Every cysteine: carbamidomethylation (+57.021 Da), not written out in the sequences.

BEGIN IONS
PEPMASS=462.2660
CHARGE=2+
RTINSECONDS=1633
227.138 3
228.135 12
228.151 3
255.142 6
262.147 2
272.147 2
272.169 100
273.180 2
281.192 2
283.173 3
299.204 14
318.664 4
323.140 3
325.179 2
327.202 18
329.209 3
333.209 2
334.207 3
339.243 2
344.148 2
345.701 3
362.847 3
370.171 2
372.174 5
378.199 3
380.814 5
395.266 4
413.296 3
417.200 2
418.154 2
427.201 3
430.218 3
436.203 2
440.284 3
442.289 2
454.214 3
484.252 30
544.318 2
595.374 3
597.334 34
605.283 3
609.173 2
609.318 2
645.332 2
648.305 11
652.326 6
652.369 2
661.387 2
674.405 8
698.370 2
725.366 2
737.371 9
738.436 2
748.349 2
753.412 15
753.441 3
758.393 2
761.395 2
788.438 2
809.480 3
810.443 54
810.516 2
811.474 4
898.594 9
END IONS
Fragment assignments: 272.169 is y2; 484.252 is y4; 597.334 is y5; 753.412 is y7; 810.443 is y8; 228.135 is b3; 327.202 is b4; 440.284 is b5; 652.369 is b7; 255.142 is y2-NH3; 370.171 is y3-NH3; 299.204 is a4
Candidate peptides:
1. LGGVIPDPR, confident
Formula: C41H70N12O12; Mass error: -6.7 ppm; Protein: Membrane-bound lytic murein transglycosylase B (CCNA_03431, A0A0H3CBK3); Protein positions: 84-92; Precursor neutral mass: 922.517 Da; Specificity: one end was not made by the enzyme; Stretches of unproven order: P6-D7, P8-R9

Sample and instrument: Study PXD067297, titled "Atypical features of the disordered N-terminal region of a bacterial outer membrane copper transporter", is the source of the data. The material is from Caulobacter vibrioides NA1000. Caulobacter vibrioides strains with mutated or truncated PcoB (outer membrane copper transporter) and PcoA were compared by proteomics of periplasmic/outer membrane fractions. The study asks how the PcoB N-terminal domain affects PcoA and PcoB abundance and stability. Conditions of this sample: strain: NA1000; medium: PYE. Digestion of the proteins employed trypsin. Instrument | timsTOF Pro.